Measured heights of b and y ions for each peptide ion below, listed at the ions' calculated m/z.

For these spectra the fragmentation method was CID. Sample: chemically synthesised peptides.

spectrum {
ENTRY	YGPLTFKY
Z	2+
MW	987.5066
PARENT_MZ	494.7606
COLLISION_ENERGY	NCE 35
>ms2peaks
182.0812 / 12 "y1",
221.0921 / 9 "b2",
310.1761 / 13 "y2",
318.1448 / 3 "b3",
384.7182 / 100 "y6++",
404.2236 / 5 "b7++",
413.2289 / 5 "y7++",
431.2289 / 7 "b4",
457.2445 / 13 "y3",
532.2766 / 5 "b5",
558.2922 / 20 "y4",
671.3763 / 4 "y5",
679.3450 / 6 "b6",
768.4291 / 22 "y6",
807.4399 / 17 "b7",
825.4505 / 10 "y7"
}

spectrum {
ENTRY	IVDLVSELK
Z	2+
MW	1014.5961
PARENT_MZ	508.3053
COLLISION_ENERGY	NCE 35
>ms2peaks
213.1598 / 21 "b2",
260.1969 / 2 "y2",
328.1867 / 10 "b3",
389.2395 / 3 "y3",
441.2708 / 8 "b4",
476.2715 / 16 "y4",
540.3392 / 7 "b5",
575.3399 / 15 "y5",
627.3712 / 2 "b6",
688.4240 / 8 "y6",
756.4138 / 2 "b7",
803.4509 / 100 "y7",
869.4979 / 3 "b8",
902.5193 / 5 "y8"
}

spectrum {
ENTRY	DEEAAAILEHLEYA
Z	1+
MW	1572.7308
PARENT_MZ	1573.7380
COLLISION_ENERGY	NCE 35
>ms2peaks
587.2308 / 4 "b6",
632.3038 / 11 "y5",
700.3148 / 8 "b7",
761.3464 / 5 "y6",
813.3989 / 6 "b8",
874.4305 / 9 "y7",
942.4415 / 12 "b9",
987.5146 / 5 "y8",
1058.5516 / 4 "y9",
1079.5004 / 52 "b10",
1129.5887 / 4 "y10",
1192.5845 / 68 "b11",
1200.6259 / 6 "y11",
1321.6271 / 100 "b12",
1329.6685 / 4 "y12",
1458.7111 / 10 "y13",
1484.6903 / 92 "b13"
}

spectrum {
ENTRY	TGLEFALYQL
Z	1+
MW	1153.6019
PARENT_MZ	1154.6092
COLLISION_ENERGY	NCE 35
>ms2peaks
423.2238 / 1 "y3",
536.3079 / 2 "y4",
548.2715 / 3 "b5",
607.3450 / 5 "y5",
619.3086 / 15 "b6",
732.3926 / 46 "b7",
754.4134 / 9 "y6",
883.4560 / 4 "y7",
895.4560 / 100 "b8",
1023.5146 / 96 "b9"
}

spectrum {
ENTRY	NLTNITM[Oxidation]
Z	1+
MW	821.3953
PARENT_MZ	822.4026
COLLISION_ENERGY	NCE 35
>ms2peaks
267.1009 / 11 "y2",
329.1819 / 6 "b3",
380.1850 / 7 "y3",
443.2249 / 12 "b4",
494.2279 / 19 "y4",
556.3090 / 100 "b5",
595.2756 / 26 "y5",
657.3566 / 44 "b6",
708.3597 / 4 "y6"
}

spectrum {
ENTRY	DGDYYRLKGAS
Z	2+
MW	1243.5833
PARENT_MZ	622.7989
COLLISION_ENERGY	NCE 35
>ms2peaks
234.1084 / 1 "y3",
288.0826 / 8 "b3",
362.2034 / 7 "y4",
397.7296 / 6 "y7++",
442.2009 / 1 "b7++",
451.1460 / 4 "b4",
475.2875 / 6 "y5",
479.2613 / 59 "y8++",
506.2484 / 7 "b8++",
534.7591 / 8 "b9++",
536.7747 / 13 "y9++",
565.2855 / 100 "y10++",
570.2776 / 30 "b10++",
614.2093 / 37 "b5",
631.3886 / 8 "y6",
770.3104 / 9 "b6",
794.4519 / 12 "y7",
883.3945 / 16 "b7",
957.5153 / 4 "y8",
1011.4894 / 20 "b8",
1072.5422 / 1 "y9"
}

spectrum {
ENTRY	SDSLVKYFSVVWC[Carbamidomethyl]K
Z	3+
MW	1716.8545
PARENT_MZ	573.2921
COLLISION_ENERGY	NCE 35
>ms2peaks
203.0663 / 10 "b2",
290.0983 / 5 "b3",
296.6492 / 23 "y4++",
307.1435 / 6 "y2",
346.1834 / 12 "y5++",
389.6995 / 9 "y6++",
403.1823 / 6 "b4",
463.2336 / 7 "y7++",
470.7424 / 7 "b8++",
493.2228 / 100 "y3",
502.2508 / 10 "b5",
514.2584 / 9 "b9++",
544.7653 / 3 "y8++",
563.7926 / 44 "b10++",
592.2912 / 91 "y4",
608.8128 / 9 "y9++",
613.3268 / 48 "b11++",
630.3457 / 4 "b6",
658.3470 / 34 "y10++",
691.3596 / 17 "y5",
706.3665 / 6 "b12++",
714.8890 / 14 "y11++",
758.4050 / 76 "y12++",
778.3916 / 24 "y6",
786.3818 / 4 "b13++",
793.4091 / 5 "b7",
815.9185 / 3 "y13++",
925.4600 / 2 "y7",
940.4775 / 9 "b8",
1027.5095 / 10 "b9",
1126.5779 / 15 "b10"
}

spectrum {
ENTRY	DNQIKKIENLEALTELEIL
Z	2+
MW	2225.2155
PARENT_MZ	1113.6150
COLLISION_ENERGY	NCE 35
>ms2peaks
358.1357 / 8 "b3",
471.2198 / 11 "b4",
487.3126 / 1 "y4",
598.8353 / 3 "b10++",
599.3148 / 3 "b5",
616.3552 / 3 "y5",
663.3566 / 2 "b11++",
698.8752 / 7 "b12++",
717.4029 / 4 "y6",
727.4097 / 9 "b6",
755.4172 / 8 "b13++",
805.9410 / 4 "b14++",
830.4869 / 3 "y7",
840.4938 / 21 "b7",
870.4623 / 18 "b15++",
878.5088 / 3 "y15++",
901.5240 / 9 "y8",
927.0044 / 23 "b16++",
935.0508 / 10 "y16++",
969.5364 / 28 "b8",
991.5257 / 84 "b17++",
999.0801 / 7 "y17++",
1030.5667 / 14 "y9",
1048.0677 / 100 "b18++",
1056.1016 / 29 "y18++",
1083.5793 / 16 "b9",
1143.6508 / 3 "y10",
1196.6633 / 27 "b10",
1257.6936 / 2 "y11",
1325.7059 / 32 "b11",
1386.7362 / 2 "y12",
1396.7430 / 24 "b12",
1499.8203 / 1 "y13",
1509.8271 / 37 "b13",
1610.8748 / 11 "b14",
1627.9153 / 5 "y14",
1739.9174 / 5 "b15",
1756.0103 / 3 "y15",
1853.0015 / 2 "b16"
}

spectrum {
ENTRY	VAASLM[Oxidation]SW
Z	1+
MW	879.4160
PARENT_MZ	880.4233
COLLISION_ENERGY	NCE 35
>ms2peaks
292.1292 / 5 "y2",
329.1819 / 4 "b4",
439.1646 / 90 "y3",
442.2660 / 26 "b5",
552.2487 / 32 "y4",
589.3014 / 100 "b6",
639.2807 / 52 "y5",
676.3334 / 90 "b7",
710.3178 / 96 "y6",
781.3549 / 11 "y7"
}

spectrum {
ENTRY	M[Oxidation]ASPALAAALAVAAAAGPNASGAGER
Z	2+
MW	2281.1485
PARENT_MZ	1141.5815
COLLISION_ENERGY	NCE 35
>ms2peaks
361.1830 / 2 "y3",
474.2017 / 1 "b5",
489.2416 / 3 "y5",
576.2736 / 4 "y6",
587.2858 / 2 "b6",
647.3107 / 3 "y7",
649.8260 / 2 "y15++",
658.3229 / 3 "b7",
685.3445 / 1 "y16++",
729.3600 / 3 "b8",
761.3536 / 2 "y8",
800.3971 / 4 "b9",
848.4423 / 1 "y20++",
858.4064 / 32 "y9",
913.4811 / 10 "b10",
915.4279 / 100 "y10",
940.5029 / 3 "y22++",
984.5182 / 13 "b11",
986.4650 / 45 "y11",
989.0292 / 5 "y23++",
1032.5453 / 3 "y24++",
1057.5021 / 35 "y12",
1083.5867 / 17 "b12",
1128.5392 / 22 "y13",
1154.6238 / 6 "b13",
1199.5763 / 28 "y14",
1225.6609 / 14 "b14",
1296.6980 / 17 "b15",
1298.6448 / 25 "y15",
1367.7351 / 32 "b16",
1369.6819 / 36 "y16",
1424.7566 / 9 "b17",
1482.7660 / 5 "y17",
1521.8093 / 2 "b18",
1553.8031 / 5 "y18",
1624.8402 / 4 "y19",
1695.8773 / 2 "y20",
1706.8894 / 2 "b20"
}

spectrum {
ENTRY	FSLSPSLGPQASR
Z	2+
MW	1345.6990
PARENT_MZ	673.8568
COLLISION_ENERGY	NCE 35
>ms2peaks
235.1077 / 4 "b2",
262.1510 / 2 "y2",
333.1881 / 2 "y3",
348.1918 / 2 "b3",
435.2238 / 20 "b4",
456.7485 / 22 "y9++",
500.2645 / 13 "y10++",
532.2766 / 2 "b5",
556.8066 / 8 "y11++",
558.2994 / 13 "y5",
600.3226 / 2 "y12++",
615.3209 / 39 "y6",
619.3086 / 2 "b6",
728.4050 / 6 "y7",
732.3926 / 9 "b7",
789.4141 / 5 "b8",
815.4370 / 4 "y8",
912.4897 / 100 "y9",
999.5218 / 21 "y10",
1014.5255 / 2 "b10",
1085.5626 / 2 "b11",
1112.6058 / 2 "y11",
1172.5946 / 1 "b12"
}

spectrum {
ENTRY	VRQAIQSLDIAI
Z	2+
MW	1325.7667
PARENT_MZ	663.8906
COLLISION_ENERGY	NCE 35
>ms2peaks
203.1390 / 5 "y2",
256.1768 / 2 "b2",
316.2231 / 5 "y3",
384.2354 / 1 "b3",
431.2500 / 5 "y4",
448.7693 / 3 "b8++",
455.2725 / 4 "b4",
506.2827 / 55 "b9++",
544.3341 / 2 "y5",
562.8248 / 82 "b10++",
568.3566 / 19 "b5",
598.3433 / 100 "b11++",
631.3661 / 7 "y6",
696.4152 / 20 "b6",
759.4247 / 11 "y7",
783.4471 / 5 "b7",
872.5088 / 2 "y8",
896.5312 / 24 "b8",
1011.5582 / 29 "b9",
1071.6045 / 2 "y10",
1124.6422 / 31 "b10",
1195.6793 / 4 "b11"
}

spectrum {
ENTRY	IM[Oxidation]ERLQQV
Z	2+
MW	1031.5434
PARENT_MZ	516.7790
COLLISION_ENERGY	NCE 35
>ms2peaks
246.1448 / 8 "y2",
261.1267 / 4 "b2",
374.2034 / 2 "y3",
390.1693 / 3 "b3",
394.2102 / 6 "b6++",
458.2395 / 100 "b7++",
460.2369 / 5 "y7++",
487.2875 / 2 "y4",
546.2704 / 3 "b4",
643.3886 / 3 "y5",
659.3545 / 9 "b5",
772.4312 / 15 "y6",
787.4131 / 36 "b6",
915.4717 / 2 "b7",
919.4666 / 2 "y7"
}